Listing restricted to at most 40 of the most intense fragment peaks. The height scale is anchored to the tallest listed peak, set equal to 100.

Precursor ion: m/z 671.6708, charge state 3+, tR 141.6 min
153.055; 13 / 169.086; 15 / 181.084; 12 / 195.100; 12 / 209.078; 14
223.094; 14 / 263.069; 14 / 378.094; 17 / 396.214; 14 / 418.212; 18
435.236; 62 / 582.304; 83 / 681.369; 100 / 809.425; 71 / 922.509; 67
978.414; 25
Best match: ISTADIDM[Oxidation]DILQVFPYR
ID confidence: 90%
Calculated mass: 2011.9925 Da
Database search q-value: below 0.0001
Identified fragments: 681.37 -> y5; 582.30 -> y4; 809.43 -> y6; 922.51 -> y7; 435.24 -> y3; 978.41 -> b9; 418.21 -> y3-17; 378.09 -> internal DM[Oxidation]D; 263.07 -> internal DM[Oxidation]

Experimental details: The analysed material came from Chlamydomonas reinhardtii. Conditions of this sample: material: soluble secretome of mating gametes; extract: SDS-PAGE gel slice, tryptic digest. The enzyme used for digestion was trypsin. The spectra were recorded on Orbitrap Fusion.